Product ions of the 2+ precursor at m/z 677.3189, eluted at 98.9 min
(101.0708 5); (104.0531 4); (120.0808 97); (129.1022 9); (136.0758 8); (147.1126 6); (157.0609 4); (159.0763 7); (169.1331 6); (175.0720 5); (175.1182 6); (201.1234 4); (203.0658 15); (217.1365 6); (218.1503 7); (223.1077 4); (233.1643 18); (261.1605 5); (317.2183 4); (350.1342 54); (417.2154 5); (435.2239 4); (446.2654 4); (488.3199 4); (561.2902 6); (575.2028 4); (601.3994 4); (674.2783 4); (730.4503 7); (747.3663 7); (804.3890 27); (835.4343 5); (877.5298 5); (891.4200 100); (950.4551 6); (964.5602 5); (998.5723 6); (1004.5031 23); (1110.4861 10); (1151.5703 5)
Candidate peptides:
* SDFISGWDEVAK | 99%
Formula: C61H88N14O21; Calculated monoisotopic mass: 1352.6248 Da; Precursor error: -1.2 ppm; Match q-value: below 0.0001; Measured neutral mass: 1352.623 Da; Order not shown by the fragments: S1-D2
Fragment ions:
147.11,y1 +K
218.15,y2 +A
317.22,y3 +V
446.27,y4 +E
561.29,y5 +D
747.37,y6 +W
804.39,y7 +G
891.42,y8 +S
1004.50,y9 +I
1151.57,y10 +F
203.07,b2 +SD
350.13,b3 +F
129.10,y1-H2O
201.12,y2-NH3
175.07,a2
233.16,int FI-CO
261.16,int FI
120.08,F immonium

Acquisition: Enzyme: trypsin. Which instrument and fragmentation? Orbitrap Exploris 480 and HCD.